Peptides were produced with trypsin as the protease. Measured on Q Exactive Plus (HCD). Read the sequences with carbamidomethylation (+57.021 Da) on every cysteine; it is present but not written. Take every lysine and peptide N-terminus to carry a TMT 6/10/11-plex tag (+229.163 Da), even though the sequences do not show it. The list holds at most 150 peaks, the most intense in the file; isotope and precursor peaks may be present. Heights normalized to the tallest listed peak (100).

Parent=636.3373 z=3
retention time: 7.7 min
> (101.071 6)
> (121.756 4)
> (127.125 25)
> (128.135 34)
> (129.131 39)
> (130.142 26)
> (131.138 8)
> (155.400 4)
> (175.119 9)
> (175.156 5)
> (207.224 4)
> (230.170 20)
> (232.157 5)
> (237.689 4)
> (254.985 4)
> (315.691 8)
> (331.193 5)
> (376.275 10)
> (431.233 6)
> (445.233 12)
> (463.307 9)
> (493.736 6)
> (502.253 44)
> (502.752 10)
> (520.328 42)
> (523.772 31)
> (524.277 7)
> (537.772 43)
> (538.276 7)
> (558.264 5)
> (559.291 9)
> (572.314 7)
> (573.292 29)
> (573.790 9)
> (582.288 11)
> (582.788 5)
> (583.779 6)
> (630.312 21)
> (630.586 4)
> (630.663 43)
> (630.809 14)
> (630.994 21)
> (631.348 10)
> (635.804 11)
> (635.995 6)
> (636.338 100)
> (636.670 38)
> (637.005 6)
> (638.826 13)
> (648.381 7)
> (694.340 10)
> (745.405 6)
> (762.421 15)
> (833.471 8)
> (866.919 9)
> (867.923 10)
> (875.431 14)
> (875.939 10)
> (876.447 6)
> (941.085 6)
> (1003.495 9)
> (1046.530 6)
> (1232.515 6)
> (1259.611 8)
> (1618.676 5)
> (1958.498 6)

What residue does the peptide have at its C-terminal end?
K, that is, lysine.

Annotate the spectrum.
376.275 -> y1 +K | 463.307 -> y2 +S | 232.157 -> y2(2+) | 520.328 -> y3 +G | 648.381 -> y4 +Q | 762.421 -> y5 +N | 833.471 -> y6 +A | 445.233 -> b6(2+) | 1003.495 -> b7 +N | 502.253 -> b7(2+) | 537.772 -> b8(2+) +A | 573.292 -> b9(2+) +A | 1259.611 -> b10 +N | 630.312 -> b10(2+) | 694.340 -> b11(2+) +Q | 315.691 -> y4-H2O(2+) | 745.405 -> y5-NH3 | 493.736 -> b7-NH3(2+) | 630.663 -> parent-NH3(3+) | 636.338 -> parent(3+) | 101.071 -> imm Q | 230.170 -> whole tag | 127.125 -> reporter ion | 128.135 -> reporter ion | 129.131 -> reporter ion | 130.142 -> reporter ion | 131.138 -> reporter ion | 502.752 -> b7(2+)+i | 538.276 -> b8(2+)+i | 573.790 -> b9(2+)+i | 630.809 -> b10(2+)+i | 630.994 -> parent-NH3(3+)+i | 636.670 -> parent(3+)+i | 637.005 -> parent(3+)+2i

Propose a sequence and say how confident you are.
SRSEAENAANQGSK
Certainty: 99%

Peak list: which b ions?
b6, b7, b8, b9, b10 and b11.